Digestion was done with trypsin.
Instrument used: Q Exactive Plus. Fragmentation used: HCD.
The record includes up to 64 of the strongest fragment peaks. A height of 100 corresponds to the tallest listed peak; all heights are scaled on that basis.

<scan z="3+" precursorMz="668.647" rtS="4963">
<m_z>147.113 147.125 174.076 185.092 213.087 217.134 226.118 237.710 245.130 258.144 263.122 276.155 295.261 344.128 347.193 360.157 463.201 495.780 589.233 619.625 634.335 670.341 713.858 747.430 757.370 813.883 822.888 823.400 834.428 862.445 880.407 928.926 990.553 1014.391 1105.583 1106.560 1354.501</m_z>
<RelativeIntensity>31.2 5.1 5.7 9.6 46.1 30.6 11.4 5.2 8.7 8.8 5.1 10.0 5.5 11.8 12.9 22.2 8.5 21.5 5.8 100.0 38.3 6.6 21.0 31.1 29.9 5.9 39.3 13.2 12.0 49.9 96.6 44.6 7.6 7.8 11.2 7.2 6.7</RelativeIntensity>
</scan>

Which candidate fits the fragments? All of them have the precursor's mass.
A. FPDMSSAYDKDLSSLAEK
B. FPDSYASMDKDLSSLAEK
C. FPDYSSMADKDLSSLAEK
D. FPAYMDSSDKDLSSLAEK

FPDMSSAYDKDLSSLAEK, choice A. Number of matched b and y ions: 18 for A, 15 for B, 15 for C and 13 for D.

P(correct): 0.99
Peak identities:
mz,ion
147.113,y1
185.092,internal PD-CO
213.087,internal PD
217.134,a2
245.130,b2
258.144,y2-H2O
276.155,y2
344.128,internal PDM
347.193,y3
360.157,b3
495.780,y9 2+
589.233,internal PDMSSA
619.625,y17 3+
634.335,y6
670.341,y12 2+
713.858,y13 2+
747.430,y7
757.370,y14 2+
813.883,y15-H2O 2+
822.888,y15 2+
862.445,y8
880.407,y16 2+
928.926,y17 2+
990.553,y9
1014.391,b9
1105.583,y10